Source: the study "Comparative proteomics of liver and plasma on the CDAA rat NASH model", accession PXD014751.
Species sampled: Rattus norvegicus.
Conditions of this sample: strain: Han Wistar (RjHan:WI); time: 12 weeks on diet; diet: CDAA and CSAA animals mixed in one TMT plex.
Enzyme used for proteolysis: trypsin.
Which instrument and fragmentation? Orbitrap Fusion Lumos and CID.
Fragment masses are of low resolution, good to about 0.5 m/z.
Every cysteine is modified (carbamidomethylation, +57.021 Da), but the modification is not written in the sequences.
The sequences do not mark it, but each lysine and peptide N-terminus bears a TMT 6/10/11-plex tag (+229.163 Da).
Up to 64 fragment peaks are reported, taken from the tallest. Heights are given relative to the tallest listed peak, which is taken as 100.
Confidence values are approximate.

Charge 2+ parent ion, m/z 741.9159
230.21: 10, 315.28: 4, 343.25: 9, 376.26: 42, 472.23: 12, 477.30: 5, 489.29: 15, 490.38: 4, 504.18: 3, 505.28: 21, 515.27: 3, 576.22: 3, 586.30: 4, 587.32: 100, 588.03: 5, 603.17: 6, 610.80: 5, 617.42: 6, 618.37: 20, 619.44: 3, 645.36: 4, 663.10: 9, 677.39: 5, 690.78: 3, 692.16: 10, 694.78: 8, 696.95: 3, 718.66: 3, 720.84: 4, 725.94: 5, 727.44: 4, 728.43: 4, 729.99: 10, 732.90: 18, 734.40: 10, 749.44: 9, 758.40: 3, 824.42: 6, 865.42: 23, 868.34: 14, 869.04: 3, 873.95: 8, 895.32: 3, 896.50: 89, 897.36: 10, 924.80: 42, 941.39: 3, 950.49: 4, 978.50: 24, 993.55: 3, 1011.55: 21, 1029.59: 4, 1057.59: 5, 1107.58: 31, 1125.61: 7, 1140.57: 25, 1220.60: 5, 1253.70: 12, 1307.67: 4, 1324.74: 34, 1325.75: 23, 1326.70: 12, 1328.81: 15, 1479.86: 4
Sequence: LEDFMIEK (high)
Modified residues: only the fixed ones
Molecular formula: C62[13C]8H113N11[15N]2O19S
Calculated monoisotopic mass: 1481.8205 Da
Mass error: -2.2 ppm
Intensity explained: 58%
Measured neutral mass: 1481.817 Da
Annotation:
- a1, 315.28
- b1, 343.25
- y1, 376.26
- b2, 472.23
- y2, 505.28
- b3, 587.32
- y3, 618.37
- y3 isotope, 619.44
- precursor-H2O++, 732.90
- b4, 734.40
- y4, 749.44
- b5, 865.42
- y5, 896.50
- y5 isotope, 897.36
- a6, 950.49
- b6, 978.50
- y6-H2O, 993.55
- y6, 1011.55
- b7, 1107.58
- y7, 1140.57